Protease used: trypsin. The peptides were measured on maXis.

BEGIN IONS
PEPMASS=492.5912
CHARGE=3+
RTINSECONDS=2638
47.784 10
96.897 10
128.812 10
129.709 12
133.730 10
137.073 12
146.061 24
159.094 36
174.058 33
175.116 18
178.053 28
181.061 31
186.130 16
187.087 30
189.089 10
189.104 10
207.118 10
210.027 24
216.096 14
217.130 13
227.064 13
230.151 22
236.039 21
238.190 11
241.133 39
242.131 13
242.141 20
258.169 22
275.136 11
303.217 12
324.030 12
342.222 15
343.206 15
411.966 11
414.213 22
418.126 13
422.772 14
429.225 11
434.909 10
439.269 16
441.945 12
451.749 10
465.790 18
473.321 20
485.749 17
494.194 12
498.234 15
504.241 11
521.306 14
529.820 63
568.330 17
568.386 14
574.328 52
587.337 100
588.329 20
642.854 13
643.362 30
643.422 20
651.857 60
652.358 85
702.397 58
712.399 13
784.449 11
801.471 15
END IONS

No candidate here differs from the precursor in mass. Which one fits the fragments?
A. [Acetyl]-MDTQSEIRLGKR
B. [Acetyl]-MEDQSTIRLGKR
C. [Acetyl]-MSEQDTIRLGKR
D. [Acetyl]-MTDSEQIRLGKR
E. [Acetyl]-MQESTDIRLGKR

Answer: B ([Acetyl]-MEDQSTIRLGKR).

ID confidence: 99%
Peak assignments: {"a1": 146.061, "b1": 174.058, "y1": 175.116, "y2": 303.217, "y3-H2O": 342.222, "y3-NH3": 343.206, "b3": 418.126, "y11 3+": 434.909, "y8 2+": 465.790, "y4": 473.321, "y9-NH3 2+": 521.306, "y9 2+": 529.820, "y10 2+": 587.337, "y11-H2O 2+": 642.854, "y11 2+": 651.857, "y11 2+ M+1": 652.358}